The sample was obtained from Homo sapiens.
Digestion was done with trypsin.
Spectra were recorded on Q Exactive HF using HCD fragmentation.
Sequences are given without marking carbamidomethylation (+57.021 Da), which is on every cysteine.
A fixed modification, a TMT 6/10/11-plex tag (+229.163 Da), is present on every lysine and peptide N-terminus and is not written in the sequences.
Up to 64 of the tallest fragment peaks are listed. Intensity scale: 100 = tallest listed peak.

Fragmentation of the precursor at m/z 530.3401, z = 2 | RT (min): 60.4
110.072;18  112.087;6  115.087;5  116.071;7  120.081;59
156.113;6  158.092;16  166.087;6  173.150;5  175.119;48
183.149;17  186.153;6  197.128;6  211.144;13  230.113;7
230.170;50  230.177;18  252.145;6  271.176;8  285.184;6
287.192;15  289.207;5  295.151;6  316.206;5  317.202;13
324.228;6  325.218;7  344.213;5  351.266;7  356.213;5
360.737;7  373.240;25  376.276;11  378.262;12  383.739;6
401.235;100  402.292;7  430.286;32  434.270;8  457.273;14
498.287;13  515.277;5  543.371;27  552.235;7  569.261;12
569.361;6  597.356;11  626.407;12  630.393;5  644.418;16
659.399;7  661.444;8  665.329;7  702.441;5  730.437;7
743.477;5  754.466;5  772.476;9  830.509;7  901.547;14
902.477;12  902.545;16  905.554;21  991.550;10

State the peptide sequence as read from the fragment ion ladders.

A neutral mass of 1058.666 Da follows from the precursor at m/z 530.3401 with charge 2+.

y-ion ladder, read starting at the C-terminus, from H2O plus a proton (19.018):
y1 175.119: +156.101 = R
y(n) 630.393: +455.274 = a gap that this step does not resolve
y(n) 743.477: +113.084 = L/I
Delta mass, final y ion to intact peptide (MH+): 316.20 = S with the terminal +229.16

We read the b series from the N-terminus, starting from a proton (1.007):
b1 317.202: +316.195 = S with the terminal +229.16
b2 430.286: +113.084 = L/I
b3 543.371: +113.085 = L/I
b4 644.418: +101.047 = T
b5 772.476: +128.058 = Q
Taking water and the last b ion from MH+ leaves 269.19 = possibly L/I + R (order not shown)

The complement of y 175.119 lies 113.09 from b 772.476: L/I

The assignment is SLLTQLR, and calculation gives its mass as 1058.665 Da. The masses do not tell L from I, so that choice is not read from the ladders.

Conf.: 0.99
Explained peaks:
- 112.087: imm R-17
- 158.092: y1-17
- 175.119: y1
- 230.170: cleaved tag
- 271.176: y2-17
- 289.207: a1
- 317.202: b1
- 402.292: a2
- 430.286: b2
- 543.371: b3
- 626.407: b4-18
- 630.393: y5
- 644.418: b4
- 743.477: y6
- 754.466: b5-18
- 772.476: b5